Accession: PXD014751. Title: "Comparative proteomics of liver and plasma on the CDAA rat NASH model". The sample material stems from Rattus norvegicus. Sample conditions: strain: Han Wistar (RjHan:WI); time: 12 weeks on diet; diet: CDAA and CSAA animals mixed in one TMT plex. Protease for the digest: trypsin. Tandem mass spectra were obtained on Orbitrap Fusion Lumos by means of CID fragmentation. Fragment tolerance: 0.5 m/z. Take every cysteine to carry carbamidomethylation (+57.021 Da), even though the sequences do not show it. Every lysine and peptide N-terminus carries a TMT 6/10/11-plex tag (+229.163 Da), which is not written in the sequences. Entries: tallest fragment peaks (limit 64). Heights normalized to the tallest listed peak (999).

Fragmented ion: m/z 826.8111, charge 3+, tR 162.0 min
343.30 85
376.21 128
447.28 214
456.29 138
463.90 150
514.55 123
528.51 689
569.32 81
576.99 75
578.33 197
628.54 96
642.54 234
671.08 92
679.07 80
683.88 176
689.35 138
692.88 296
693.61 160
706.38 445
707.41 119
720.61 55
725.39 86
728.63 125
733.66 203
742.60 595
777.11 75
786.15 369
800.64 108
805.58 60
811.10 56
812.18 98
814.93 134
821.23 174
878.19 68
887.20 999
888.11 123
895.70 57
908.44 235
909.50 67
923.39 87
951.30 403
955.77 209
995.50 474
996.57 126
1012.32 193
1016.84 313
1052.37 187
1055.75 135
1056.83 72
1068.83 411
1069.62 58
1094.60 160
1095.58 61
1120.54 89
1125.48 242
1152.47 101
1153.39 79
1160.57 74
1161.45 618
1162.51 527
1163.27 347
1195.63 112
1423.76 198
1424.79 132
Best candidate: LLLKEPMTVSSDQMAK, near certain, 99%
Precursor error: -3.7 ppm
Cleavages seen: 14 of 15
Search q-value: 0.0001
Residues the ladder does not order: S11-D12
Marked peaks: 343.30 is b1, 376.21 is y1, 447.28 is y2, 456.29 is b2, 463.90 is b4(2+), 528.51 is b5(2+), 569.32 is b3, 576.99 is b6(2+), 578.33 is y3, 642.54 is b7(2+), 683.88 is b8-H2O(2+), 689.35 is y4-NH3, 692.88 is b8(2+), 706.38 is y4, 707.41 is y4 isotope, 733.66 is b9-H2O(2+), 742.60 is b9(2+), 786.15 is b10(2+), 878.19 is b12-H2O(2+), 887.20 is b12(2+), 908.44 is y6, 909.50 is y6 isotope, 951.30 is b13(2+), 955.77 is y13(2+), 995.50 is y7, 996.57 is y7 isotope, 1012.32 is y14(2+), 1016.84 is b14(2+), 1052.37 is b15(2+), 1055.75 is b5, 1056.83 is b5 isotope, 1068.83 is y15(2+), 1094.60 is y8, 1095.58 is y8 isotope, 1195.63 is y9, 1423.76 is y11, 1424.79 is y11 isotope